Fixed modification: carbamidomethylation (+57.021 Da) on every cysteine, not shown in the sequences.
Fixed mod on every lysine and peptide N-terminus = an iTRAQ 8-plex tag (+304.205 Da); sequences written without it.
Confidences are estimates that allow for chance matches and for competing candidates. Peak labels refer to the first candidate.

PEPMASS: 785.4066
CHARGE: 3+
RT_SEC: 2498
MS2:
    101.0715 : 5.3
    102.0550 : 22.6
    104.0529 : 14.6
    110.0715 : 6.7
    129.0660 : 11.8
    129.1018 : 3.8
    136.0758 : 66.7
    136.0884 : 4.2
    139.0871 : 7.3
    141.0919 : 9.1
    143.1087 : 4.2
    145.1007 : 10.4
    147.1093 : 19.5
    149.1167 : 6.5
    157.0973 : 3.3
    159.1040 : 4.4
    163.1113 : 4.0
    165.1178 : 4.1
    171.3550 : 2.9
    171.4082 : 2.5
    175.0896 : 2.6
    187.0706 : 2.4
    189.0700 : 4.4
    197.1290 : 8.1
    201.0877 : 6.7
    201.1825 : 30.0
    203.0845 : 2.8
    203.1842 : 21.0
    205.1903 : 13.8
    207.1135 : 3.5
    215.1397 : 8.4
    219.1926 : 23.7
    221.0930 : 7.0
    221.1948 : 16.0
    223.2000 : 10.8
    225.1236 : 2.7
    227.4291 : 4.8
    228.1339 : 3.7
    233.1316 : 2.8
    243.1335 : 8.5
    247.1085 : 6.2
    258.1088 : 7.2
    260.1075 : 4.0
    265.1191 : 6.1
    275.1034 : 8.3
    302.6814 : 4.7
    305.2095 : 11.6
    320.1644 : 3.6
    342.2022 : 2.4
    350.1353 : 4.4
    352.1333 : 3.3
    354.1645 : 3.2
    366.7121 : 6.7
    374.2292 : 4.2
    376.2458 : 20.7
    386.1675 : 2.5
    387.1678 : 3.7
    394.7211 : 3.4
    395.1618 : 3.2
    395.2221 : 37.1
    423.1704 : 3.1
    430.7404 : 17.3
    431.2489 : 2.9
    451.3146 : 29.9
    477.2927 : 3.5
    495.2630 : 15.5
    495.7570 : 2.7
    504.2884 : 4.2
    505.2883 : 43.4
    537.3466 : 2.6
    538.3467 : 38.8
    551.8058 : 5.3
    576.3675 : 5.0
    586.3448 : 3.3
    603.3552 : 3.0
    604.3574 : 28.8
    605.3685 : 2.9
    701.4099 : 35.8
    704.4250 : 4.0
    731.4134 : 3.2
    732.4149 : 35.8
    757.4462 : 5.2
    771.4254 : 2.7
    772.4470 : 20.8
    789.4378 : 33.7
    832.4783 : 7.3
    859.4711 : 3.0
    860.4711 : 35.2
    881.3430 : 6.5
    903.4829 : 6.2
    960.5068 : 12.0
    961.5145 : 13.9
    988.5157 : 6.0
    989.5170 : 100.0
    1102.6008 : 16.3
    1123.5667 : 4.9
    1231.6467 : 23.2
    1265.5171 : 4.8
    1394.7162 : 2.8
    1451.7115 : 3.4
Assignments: 451.31 [y1 +K], 538.35 [y2 +S], 701.41 [y3 +Y], 772.45 [y4 +A], 903.48 [y5 +M], 960.51 [y6 +G], 1123.57 [y7 +Y], 376.25 [b1 +A], 505.29 [b2 +E], 604.36 [b3 +V], 732.41 [b4 +Q], 789.44 [b5 +G], 860.47 [b6 +A], 989.52 [b7 +E], 1102.60 [b8 +I], 1231.65 [b9 +E], 1394.72 [b10 +Y], 1451.71 [b11 +G], 342.20 [y3-H2O^2], 586.34 [b3-H2O], 771.43 [b5-H2O], 477.29 [a2], 576.37 [a3], 704.43 [a4], 832.48 [a6], 961.51 [a7], 129.07 [int GA], 175.09 [int MA-CO], 189.07 [int GM], 201.09 [int AE], 203.08 [int MA], 215.14 [int EI-CO], 221.09 [int YG], 225.12 [int EI-H2O], 228.13 [int VQ], 243.13 [int EI], 258.11 [int GAE], 350.14 [int EYG], 352.13 [int YGM], 386.17 [int QGAE], 423.17 [int YGMA], 101.07 [imm Q], 102.06 [imm E], 104.05 [imm M], 136.08 [imm Y], 305.21 [whole tag]
Call: AEVQGAEIEYGMAYSK (99%)
Modifications: only the fixed ones | Elemental formula: C90[13C]14H164N24[15N]2O33S | Monoisotopic mass: 2353.2085 Da | Precursor error: -4.5 ppm | Bonds covered: 15 of 15

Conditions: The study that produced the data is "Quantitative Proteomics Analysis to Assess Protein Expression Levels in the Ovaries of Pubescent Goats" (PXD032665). Sample organism: Capra hircus. The sample: strain: Anhui white goat; material: ovary; itraq mix: prepubertal and pubertal ovaries. Enzyme: trypsin. Recorded on Q Exactive HF.